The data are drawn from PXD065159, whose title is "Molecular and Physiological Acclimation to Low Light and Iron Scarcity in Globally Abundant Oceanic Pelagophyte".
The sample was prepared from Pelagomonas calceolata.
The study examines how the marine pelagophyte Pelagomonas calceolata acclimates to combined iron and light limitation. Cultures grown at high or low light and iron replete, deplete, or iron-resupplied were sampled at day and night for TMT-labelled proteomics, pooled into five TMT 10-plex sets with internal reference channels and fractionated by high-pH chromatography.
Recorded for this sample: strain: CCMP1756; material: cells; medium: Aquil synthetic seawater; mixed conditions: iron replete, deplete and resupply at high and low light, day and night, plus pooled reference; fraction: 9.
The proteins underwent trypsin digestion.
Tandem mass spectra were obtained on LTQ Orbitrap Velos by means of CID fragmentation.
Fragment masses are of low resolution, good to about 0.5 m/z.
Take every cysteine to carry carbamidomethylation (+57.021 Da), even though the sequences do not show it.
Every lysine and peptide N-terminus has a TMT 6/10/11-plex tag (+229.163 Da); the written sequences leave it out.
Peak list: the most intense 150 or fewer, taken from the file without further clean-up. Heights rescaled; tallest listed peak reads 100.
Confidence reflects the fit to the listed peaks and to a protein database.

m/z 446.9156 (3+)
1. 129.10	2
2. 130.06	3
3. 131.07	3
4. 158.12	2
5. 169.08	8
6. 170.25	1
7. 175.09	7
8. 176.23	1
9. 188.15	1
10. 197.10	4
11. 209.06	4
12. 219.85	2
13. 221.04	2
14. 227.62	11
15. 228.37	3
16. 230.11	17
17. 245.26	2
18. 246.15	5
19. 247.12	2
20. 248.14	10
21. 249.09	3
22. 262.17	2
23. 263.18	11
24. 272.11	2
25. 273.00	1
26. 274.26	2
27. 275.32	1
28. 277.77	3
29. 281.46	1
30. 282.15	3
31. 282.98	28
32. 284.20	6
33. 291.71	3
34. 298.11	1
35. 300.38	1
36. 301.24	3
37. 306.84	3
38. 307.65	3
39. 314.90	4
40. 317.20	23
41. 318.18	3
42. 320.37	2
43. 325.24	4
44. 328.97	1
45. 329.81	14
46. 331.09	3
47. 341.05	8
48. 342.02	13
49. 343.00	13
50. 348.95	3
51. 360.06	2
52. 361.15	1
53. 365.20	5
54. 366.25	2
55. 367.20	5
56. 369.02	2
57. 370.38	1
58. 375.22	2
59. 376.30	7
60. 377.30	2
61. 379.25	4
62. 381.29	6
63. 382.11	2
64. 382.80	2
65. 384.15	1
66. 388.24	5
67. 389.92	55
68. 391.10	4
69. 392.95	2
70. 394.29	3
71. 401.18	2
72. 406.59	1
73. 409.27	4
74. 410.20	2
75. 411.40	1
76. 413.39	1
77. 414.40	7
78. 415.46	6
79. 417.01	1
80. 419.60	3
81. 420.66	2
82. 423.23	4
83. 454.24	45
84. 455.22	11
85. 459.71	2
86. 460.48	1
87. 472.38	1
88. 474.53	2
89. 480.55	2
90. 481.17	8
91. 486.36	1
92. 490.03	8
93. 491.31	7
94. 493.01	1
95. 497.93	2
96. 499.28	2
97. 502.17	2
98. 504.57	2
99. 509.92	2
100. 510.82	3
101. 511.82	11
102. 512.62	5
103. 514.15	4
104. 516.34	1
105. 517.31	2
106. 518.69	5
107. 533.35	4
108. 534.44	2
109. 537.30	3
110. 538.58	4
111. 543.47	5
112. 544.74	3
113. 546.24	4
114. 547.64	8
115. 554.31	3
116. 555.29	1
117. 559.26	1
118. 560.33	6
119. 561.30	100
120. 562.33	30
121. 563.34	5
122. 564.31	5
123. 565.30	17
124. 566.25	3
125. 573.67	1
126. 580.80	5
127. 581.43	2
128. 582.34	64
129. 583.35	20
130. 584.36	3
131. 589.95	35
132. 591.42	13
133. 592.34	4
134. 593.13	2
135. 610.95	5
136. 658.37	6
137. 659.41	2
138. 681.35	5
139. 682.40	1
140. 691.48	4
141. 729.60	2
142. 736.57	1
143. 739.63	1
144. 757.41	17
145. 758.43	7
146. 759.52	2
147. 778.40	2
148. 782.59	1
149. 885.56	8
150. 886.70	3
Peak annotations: b3 561.30; y5 582.34; y7 2+ 389.92; y4 454.24; b3 isotope 562.33; y3 317.20; y5 isotope 583.35; b5 757.41; y5-NH3 565.30; b4 2+ 329.81; b7 2+ 511.82; y4 isotope 455.22; y4 2+ 227.62; b6 885.56; b8 2+ 547.64; b5 isotope 758.43; y1 175.09; b4 658.37; y2 246.15; y6 681.35; a3 533.35; y5-NH3 isotope 566.25; b6 isotope 886.70; y7 778.40; b4 isotope 659.41; y6 isotope 682.40
Best hit: TTEPVQHAAR
Match probability: 99%
Other contenders: none in contention
Modified residues: only the fixed ones
Calculated monoisotopic mass: 1337.7255 Da
Precursor mass error: -0.4 ppm
Intensity explained: 50%
Bond coverage: 7 of 9
From protein: Calmodulin (PECAL_4P27440, A0A8J2SQT3)
Residues: 7308-7317
Protein's organism: Pelagomonas calceolata